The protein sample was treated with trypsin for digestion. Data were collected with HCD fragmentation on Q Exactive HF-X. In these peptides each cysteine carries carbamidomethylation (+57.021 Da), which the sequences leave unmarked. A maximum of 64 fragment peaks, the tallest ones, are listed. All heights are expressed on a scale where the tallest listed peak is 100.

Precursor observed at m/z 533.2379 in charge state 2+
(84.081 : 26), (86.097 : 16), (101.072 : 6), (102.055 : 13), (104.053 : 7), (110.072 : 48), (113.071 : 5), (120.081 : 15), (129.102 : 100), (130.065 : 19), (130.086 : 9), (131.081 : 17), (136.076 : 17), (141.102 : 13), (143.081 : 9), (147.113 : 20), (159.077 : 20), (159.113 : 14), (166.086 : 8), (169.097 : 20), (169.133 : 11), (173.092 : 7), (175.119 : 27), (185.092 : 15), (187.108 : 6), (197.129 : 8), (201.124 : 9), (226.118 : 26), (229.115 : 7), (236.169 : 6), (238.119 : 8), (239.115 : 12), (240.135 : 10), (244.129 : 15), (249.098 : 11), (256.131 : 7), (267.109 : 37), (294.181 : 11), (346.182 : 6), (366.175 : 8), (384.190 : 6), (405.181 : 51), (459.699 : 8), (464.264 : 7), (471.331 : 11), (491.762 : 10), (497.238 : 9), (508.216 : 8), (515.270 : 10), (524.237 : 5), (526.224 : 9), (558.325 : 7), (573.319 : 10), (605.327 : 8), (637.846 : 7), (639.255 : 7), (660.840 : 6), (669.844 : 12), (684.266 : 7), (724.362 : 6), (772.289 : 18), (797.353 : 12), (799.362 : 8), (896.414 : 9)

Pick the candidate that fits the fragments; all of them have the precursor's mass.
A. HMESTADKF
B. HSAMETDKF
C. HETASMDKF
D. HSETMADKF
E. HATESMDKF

Answer C: HETASMDKF.

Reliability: high
Assignments: 84.081 -> K-NH3 immonium, 102.055 -> E immonium, 104.053 -> M immonium, 110.072 -> H immonium, 120.081 -> F immonium, 166.086 -> y1+, 239.115 -> a2+, 249.098 -> b2-H2O+, 267.109 -> b2+, 294.181 -> y2+, 508.216 -> b5-H2O+, 524.237 -> precursor-H2O++, 526.224 -> b5+, 639.255 -> b6-H2O+, 772.289 -> b7+, 799.362 -> y7+